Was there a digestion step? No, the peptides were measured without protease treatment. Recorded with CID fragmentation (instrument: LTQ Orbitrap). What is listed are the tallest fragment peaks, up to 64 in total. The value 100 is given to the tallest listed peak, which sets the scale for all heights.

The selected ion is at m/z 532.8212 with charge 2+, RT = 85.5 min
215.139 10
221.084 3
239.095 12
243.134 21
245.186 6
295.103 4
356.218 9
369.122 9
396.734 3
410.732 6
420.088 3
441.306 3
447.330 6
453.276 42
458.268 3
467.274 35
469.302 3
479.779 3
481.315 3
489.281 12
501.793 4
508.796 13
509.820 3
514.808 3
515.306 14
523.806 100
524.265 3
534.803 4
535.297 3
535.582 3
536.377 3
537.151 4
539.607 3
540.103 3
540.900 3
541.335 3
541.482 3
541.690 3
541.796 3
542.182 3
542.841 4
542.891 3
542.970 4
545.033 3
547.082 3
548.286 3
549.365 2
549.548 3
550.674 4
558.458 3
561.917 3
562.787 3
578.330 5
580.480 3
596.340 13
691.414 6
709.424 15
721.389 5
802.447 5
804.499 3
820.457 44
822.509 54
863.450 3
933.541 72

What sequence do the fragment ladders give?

The 2+ precursor at m/z 532.8212 corresponds to a neutral mass of 1063.628 Da.

y series read C-terminus first; origin at water plus a proton (19.018):
y2 245.186: +226.168 = a mass that would fit L/I + L/I
y4 481.315: +236.129 = a gap that could be H + V
y5 596.340: +115.025 = D
y6 709.424: +113.084 = L/I
y7 822.509: +113.085 = L/I
From the last y ion to the intact peptide (MH+): 242.13 = a gap that could be E + L/I, or K + N

We read the b series from the N-terminus, starting from a proton (1.007):
b2 243.134: +242.127 = a gap that could be E + L/I, or K + N
b3 356.218: +113.084 = L/I
b4 469.302: +113.084 = L/I
b6 721.389: +252.087 = a gap that could be D + H
b7 820.457: +99.068 = V
b8 933.541: +113.084 = L/I
Final b -> MH+ less water: 113.08 = L/I

From b 721.389, y 481.315 and the neutral mass: 137.06 = H

Sequence with mass gaps: <gap 242.127>LLDHVLL. Mass does not tell L from I, so L stands for either.

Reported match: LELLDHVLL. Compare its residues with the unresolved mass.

242.127 Da is LE, whose residues add up to 242.127.
Whole peptide: calculated 1063.628 Da, measured 1063.628.

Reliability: near certain, 99%
Fragment assignments:
ion	m/z
b_8	933.541
y_7	822.509
b_7	820.457
b_8++	467.274
b_2	243.134
y_6	709.424
y_5	596.340
a_2	215.139
b_3	356.218
y_2	245.186
y_6-H2O	691.414
b_7++	410.732
b_7-H2O	802.447
y_5-H2O	578.330
b_6	721.389
b_4	469.302
b_8-H2O++	458.268
a_4	441.306
y_7-H2O	804.499
y_4	481.315